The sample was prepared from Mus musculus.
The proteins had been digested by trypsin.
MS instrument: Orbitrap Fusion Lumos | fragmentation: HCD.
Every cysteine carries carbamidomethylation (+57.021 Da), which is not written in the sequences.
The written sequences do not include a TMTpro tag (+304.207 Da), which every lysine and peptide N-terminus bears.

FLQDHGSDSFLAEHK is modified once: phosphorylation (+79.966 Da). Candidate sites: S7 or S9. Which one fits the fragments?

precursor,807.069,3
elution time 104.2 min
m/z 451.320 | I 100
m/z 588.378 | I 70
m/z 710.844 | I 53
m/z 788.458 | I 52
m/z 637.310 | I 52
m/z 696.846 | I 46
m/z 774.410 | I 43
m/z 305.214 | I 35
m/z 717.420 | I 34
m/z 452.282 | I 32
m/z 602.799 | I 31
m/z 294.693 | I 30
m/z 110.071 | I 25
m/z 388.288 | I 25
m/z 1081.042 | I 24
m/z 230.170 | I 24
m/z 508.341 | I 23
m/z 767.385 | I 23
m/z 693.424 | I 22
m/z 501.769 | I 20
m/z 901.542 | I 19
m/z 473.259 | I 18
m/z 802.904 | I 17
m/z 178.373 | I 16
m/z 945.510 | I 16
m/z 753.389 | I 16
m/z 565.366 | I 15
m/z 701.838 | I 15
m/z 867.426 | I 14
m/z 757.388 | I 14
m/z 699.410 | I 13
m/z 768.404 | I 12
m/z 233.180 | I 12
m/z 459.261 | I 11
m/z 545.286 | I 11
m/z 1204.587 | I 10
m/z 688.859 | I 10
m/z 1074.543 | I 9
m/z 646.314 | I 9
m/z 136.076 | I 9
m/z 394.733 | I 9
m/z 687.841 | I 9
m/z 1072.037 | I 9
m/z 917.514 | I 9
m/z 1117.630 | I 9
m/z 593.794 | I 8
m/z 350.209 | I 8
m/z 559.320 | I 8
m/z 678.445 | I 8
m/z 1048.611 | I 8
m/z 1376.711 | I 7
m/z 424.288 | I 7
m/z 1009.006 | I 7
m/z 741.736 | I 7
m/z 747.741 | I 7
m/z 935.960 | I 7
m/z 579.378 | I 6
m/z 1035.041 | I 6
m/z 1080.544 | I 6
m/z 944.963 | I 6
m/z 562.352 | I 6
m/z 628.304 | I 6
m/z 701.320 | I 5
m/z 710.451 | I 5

A fit to b7(2+) at 545.286, b8(2+) at 602.799 and b8 at 1204.587 is obtained with S9 and not with S7. Site assignment: S9 (FLQDHGSDS[Phospho]FLAEHK).

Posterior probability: 99%
Peak identities:
451.320	y1
588.378	y2
294.693	y2(2+)
717.420	y3
788.458	y4
394.733	y4(2+)
901.542	y5
1048.611	y6
452.282	b1
565.366	b2
693.424	b3
945.510	b5
473.259	b5(2+)
501.769	b6(2+)
545.286	b7(2+)
1204.587	b8
602.799	b8(2+)
699.410	y3-H2O
350.209	y3-H2O(2+)
1117.630	y7-H3PO4
559.320	y7-H3PO4(2+)
1376.711	y10-H3PO4
688.859	y10-H3PO4(2+)
757.388	y11-H3PO4(2+)
593.794	b8-H2O(2+)
637.310	b9-H3PO4(2+)
710.844	b10-H3PO4(2+)
767.385	b11-H3PO4(2+)
802.904	b12-H3PO4(2+)
867.426	b13-H3PO4(2+)
935.960	b14-H3PO4(2+)
424.288	a1
917.514	a5
774.410	precursor-H3PO4(3+)
110.071	Imm-H
305.214	tag ion